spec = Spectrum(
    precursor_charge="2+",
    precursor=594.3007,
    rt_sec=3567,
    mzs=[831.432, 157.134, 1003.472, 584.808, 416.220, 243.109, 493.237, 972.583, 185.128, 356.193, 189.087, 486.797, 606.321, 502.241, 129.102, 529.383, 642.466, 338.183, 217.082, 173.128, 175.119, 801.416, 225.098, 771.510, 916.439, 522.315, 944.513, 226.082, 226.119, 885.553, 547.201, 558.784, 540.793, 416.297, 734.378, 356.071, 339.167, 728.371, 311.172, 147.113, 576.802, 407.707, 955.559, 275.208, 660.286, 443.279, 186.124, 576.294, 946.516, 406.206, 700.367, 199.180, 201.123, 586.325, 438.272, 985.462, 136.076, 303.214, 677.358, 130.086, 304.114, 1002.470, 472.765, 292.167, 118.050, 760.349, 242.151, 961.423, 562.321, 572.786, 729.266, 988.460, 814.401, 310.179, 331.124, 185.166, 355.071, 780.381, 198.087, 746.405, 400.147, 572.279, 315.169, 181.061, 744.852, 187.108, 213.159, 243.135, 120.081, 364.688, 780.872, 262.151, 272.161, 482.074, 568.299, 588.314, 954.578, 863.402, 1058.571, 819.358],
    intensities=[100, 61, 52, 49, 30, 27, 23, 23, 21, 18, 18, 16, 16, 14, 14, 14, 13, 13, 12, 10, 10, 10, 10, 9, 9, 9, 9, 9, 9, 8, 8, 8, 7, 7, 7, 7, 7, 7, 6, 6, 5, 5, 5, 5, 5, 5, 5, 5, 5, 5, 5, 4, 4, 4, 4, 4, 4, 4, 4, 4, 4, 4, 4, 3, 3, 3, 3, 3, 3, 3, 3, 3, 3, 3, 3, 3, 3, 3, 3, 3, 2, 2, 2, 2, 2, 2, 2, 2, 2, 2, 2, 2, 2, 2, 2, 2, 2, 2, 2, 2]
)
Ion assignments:
147.113 → y1
275.208 → y2
438.272 → y3
700.367 → y5
801.416 → y6
916.439 → y7
1003.472 → y8
502.241 → y8++
558.784 → y9++
185.128 → b2
272.161 → b3
129.102 → y1-H2O
130.086 → y1-NH3
985.462 → y8-H2O
493.237 → y8-H2O++
157.134 → a2
304.114 → SDT internal
120.081 → immonium F
136.076 → immonium Y
Putative IDs:
  ALSDTDFYKK, near certain
Modified residues: none | Cleavages seen: 8 of 9 | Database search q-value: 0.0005 | Measured neutral mass: 1186.587 Da | Order not shown by the fragments: D6-F7
Probably mixed in: QNLPQLSGSSR [z=2] - y1 175.119, b2 243.109, y2 262.151, b3 356.193, y4 406.206, y6 606.321, y7 734.378, y8 831.432, y9 944.513

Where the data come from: Conditions of this sample: material: cell lysate; treatment: vehicle (DMSO); time: 4 h. Proteins were subjected to digestion with trypsin. MS instrument: Orbitrap Fusion.